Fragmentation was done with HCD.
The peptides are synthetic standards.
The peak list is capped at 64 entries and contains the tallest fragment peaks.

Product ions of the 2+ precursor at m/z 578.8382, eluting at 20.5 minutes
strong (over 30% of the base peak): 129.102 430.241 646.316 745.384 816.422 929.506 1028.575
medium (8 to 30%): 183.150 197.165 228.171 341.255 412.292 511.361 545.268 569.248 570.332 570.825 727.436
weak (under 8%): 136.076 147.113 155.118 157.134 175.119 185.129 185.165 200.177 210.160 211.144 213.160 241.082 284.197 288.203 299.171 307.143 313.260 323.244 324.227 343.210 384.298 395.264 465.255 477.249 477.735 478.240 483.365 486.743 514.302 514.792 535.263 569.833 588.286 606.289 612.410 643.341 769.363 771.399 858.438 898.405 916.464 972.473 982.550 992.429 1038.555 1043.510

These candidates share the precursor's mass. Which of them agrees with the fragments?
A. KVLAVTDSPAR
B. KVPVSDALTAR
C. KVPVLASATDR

KVLAVTDSPAR, candidate A.

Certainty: 99%
Peak identities: {"y1": 175.12, "y3": 343.21, "y4": 430.24, "y5": 545.27, "y6": 646.32, "y7": 745.38, "y8": 816.42, "y9": 929.51, "y9(2+)": 465.26, "y10": 1028.58, "y10(2+)": 514.79, "b2": 228.17, "b3": 341.26, "b4": 412.29, "b5": 511.36, "b6": 612.41, "b7": 727.44, "b10": 982.55, "b2-H2O": 210.16, "b2-NH3": 211.14, "b3-H2O": 323.24, "b3-NH3": 324.23, "b4-NH3": 395.26, "a2": 200.18, "a3": 313.26, "a4": 384.30, "a5": 483.37, "p-H2O(2+)": 569.83, "LA-CO internal": 157.13, "LA internal": 185.13, "VL-CO internal": 185.17, "VL internal": 213.16, "VLA internal": 284.20}